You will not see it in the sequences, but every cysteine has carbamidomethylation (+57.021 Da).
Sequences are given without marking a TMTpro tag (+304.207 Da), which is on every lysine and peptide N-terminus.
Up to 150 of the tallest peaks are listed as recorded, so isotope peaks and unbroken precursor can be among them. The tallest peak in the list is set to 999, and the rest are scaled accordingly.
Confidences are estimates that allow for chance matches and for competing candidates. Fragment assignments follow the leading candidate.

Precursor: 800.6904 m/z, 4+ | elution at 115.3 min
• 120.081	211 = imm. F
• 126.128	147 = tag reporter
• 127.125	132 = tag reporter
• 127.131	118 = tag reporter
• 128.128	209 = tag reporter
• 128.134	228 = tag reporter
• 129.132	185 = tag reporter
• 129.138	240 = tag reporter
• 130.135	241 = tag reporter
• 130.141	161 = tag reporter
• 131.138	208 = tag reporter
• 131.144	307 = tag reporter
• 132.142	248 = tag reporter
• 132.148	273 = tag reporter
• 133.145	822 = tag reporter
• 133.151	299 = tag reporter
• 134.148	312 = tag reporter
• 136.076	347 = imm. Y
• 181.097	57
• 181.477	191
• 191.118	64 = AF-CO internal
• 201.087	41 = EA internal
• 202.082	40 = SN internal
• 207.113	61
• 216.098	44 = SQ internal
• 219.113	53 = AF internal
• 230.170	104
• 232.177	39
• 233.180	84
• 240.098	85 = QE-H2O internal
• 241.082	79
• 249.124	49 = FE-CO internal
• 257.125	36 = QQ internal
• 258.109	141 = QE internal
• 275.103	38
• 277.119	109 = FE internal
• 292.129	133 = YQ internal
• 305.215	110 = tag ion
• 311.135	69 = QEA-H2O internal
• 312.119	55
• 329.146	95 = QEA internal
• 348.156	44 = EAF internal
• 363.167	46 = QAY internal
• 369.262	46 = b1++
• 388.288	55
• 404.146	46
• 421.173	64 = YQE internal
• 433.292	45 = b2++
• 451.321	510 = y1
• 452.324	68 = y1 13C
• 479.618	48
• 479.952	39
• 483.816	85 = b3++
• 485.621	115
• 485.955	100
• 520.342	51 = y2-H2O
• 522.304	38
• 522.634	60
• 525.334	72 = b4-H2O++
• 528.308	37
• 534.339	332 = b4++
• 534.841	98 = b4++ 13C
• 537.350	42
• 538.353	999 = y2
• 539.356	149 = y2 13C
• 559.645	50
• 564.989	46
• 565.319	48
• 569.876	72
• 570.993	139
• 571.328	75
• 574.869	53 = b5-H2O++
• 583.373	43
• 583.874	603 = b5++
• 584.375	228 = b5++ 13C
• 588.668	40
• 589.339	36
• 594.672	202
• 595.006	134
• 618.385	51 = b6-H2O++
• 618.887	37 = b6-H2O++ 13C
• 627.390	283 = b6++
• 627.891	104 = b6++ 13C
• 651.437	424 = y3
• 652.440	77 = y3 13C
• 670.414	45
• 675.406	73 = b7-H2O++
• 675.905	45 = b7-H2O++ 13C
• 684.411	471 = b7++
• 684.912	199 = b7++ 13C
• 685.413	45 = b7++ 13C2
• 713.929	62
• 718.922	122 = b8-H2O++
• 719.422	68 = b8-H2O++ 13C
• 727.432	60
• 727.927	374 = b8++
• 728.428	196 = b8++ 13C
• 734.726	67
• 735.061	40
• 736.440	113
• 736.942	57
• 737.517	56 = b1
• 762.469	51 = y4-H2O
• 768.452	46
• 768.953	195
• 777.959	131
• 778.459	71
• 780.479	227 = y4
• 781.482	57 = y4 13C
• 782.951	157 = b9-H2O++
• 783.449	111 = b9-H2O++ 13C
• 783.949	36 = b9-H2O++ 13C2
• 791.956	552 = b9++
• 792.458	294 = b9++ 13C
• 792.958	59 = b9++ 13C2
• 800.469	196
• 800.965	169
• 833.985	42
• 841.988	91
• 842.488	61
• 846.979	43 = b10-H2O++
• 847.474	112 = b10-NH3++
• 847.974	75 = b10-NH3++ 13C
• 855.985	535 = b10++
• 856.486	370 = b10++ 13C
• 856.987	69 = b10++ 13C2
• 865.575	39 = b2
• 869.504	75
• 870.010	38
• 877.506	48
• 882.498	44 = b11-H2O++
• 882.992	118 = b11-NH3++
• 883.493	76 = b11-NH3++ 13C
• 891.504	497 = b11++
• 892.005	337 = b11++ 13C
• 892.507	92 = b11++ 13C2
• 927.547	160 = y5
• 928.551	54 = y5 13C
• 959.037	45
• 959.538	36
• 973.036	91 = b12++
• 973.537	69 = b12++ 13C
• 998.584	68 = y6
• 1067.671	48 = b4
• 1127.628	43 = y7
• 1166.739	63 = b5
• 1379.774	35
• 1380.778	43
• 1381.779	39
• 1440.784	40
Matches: {"KQTTVSNSQQAYQEAFEISK": "99%"}
Modified residues: only the fixed ones | Molecular formula: C122[13C]21H230N30[15N]6O45 | Intensity explained: 80% | Bond coverage: 19 of 19 | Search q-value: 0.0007 | Measured neutral mass: 3198.732 Da

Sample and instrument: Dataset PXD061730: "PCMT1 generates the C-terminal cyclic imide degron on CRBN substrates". The study covers Homo sapiens and Mus musculus. Sample conditions: run type: fraction series; material: hippocampus; tmt channels: wild type and Crbn knockout mice (4 each); fraction: 14. The digest was prepared with trypsin. Instrument: Orbitrap Eclipse (fragmentation by HCD).